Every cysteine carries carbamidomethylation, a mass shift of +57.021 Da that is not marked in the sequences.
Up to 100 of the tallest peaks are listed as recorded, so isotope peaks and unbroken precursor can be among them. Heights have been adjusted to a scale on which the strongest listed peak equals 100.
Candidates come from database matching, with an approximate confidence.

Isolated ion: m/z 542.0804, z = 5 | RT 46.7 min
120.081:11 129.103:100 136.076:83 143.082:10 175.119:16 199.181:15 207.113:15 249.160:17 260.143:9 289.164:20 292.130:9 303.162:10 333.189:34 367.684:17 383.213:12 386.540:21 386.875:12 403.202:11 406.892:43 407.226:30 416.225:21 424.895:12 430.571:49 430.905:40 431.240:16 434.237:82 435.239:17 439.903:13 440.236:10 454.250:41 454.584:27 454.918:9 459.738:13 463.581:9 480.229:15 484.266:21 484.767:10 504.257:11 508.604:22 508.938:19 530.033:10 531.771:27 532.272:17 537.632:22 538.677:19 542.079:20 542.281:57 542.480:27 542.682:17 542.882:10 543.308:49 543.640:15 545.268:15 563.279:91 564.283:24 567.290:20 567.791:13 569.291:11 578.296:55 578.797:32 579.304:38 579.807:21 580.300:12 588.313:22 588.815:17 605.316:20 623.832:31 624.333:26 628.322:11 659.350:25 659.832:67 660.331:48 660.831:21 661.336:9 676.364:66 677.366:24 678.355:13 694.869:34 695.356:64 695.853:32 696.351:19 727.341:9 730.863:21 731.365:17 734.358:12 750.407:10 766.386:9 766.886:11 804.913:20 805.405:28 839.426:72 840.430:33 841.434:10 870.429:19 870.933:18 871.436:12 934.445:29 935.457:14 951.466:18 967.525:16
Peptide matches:
1) (pyro)-QVTRHEAEKLAAAYGMKYIETSAR (near certain)
Mods: cyclisation to pyroglutamate on the N-terminus | Molecular formula: C118H188N34O37S | Monoisotopic mass: 2705.3595 Da | Explained intensity: 64% | Backbone bonds with an ion: 18 of 23 | Observed mass: 2705.366 Da | Residues the ladder does not order: Q1-H5, S22-A23
Ion assignments:
  136.08 imm(Y)
  143.08 int(AA)
  175.12 y1+
  260.14 int(MK)
  292.13 int(AYG)
  303.16 b5++
  333.19 y3+
  367.68 b6++
  403.20 b7++
  416.23 b11+++
  434.24 y4+
  435.24 y4+ 13C
  439.90 b12+++
  440.24 b12+++ 13C
  463.58 b13+++
  480.23 int(YGMK)
  484.27 y8++
  484.77 y8++ 13C
  531.77 b9++
  532.27 b9++ 13C
  538.68 precursor-NH3^5
  542.08 precursor^5
  542.28 precursor^5 13C
  542.48 precursor^5 13C2
  542.68 precursor^5 13C3
  545.27 y5-H2O+
  563.28 y5+
  564.28 y5+ 13C
  569.29 y10-H2O++
  578.30 y10++
  578.80 y10++ 13C
  579.30 y10++ 13C2
  579.81 y10++ 13C3
  588.31 b10++
  588.82 b10++ 13C
  605.32 b5+
  623.83 b11++
  624.33 b11++ 13C
  659.35 b12++
  659.83 y11++
  660.33 y11++ 13C
  660.83 y11++ 13C2
  661.34 y11++ 13C3
  676.36 y6+
  677.37 y6+ 13C
  694.87 b13++
  730.86 y13++
  731.37 y13++ 13C
  734.36 b6+
  766.39 y14++
  766.89 y14++ 13C
  804.91 b15++
  839.43 y7+
  840.43 y7+ 13C
  841.43 y7+ 13C2
  870.43 b16++
  870.93 b16++ 13C
  871.44 b16++ 13C2
  934.45 b8+
  935.46 b8+ 13C
  967.53 y8+

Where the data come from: Species sampled: Homo sapiens. Proteins were proteolysed with trypsin. Ion dissociation was performed by HCD.